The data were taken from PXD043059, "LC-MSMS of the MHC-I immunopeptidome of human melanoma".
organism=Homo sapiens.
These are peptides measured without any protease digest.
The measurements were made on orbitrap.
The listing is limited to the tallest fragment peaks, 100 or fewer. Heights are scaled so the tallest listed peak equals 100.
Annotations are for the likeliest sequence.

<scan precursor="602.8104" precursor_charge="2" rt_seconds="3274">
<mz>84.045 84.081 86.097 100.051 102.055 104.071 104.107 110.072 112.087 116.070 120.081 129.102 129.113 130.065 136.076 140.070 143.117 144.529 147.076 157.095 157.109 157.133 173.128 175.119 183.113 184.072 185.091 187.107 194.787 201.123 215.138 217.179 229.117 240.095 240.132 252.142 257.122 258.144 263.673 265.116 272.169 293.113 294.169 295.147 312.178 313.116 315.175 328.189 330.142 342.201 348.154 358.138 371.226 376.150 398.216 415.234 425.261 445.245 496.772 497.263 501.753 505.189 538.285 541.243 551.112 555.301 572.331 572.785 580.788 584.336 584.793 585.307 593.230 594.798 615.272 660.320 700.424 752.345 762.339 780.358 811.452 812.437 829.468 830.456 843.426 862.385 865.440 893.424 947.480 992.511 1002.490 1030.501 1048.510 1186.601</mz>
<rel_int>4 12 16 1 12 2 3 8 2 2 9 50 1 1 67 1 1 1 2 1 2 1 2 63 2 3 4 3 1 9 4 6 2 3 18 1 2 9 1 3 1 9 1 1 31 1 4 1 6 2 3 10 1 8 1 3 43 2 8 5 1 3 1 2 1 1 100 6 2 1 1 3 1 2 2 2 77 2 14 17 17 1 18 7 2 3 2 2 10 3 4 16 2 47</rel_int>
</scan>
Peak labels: y1 +R (175.119); y2 +H (312.178); y3 +L (425.261); y4 +F (572.331); y5 +K (700.424); y6 +E (829.468); y6²⁺ (415.234); y7²⁺ +Y (496.772); b3 +(pyro)-QTY (376.150); b4 +E (505.189); b6 +KF (780.358); b8 +LH (1030.501); y1-H2O (157.109); y2-H2O (294.169); y2-NH3 (295.147); y4-NH3 (555.301); y5-NH3²⁺ (342.201); y6-H2O (811.452); y6-NH3 (812.437); y8-H2O²⁺ (538.285); b3-H2O (358.138); b5-H2O (615.272); b6-H2O (762.339); a1 (84.045); a2 (185.091); a3 (348.154); int(EK) (258.144); int(TY) (265.116); int(YE) (293.113); int(FLH) (398.216); imm(K-NH3) (84.081); imm(L/I) (86.097); imm(E) (102.055); imm(H) (110.072); imm(R-NH3) (112.087); imm(F) (120.081); imm(R) (129.113); imm(Y) (136.076)
Candidates: {"(pyro)-QTYEKFLHR": 0.99}
Molecular formula: C56H81N15O15; Calculated mass: 1203.6037 Da; Matched intensity: 71%; Bonds covered: 7 of 8; Species: Homo sapiens; Neutral mass: 1203.606 Da; Stretches of unproven order: Q1-T2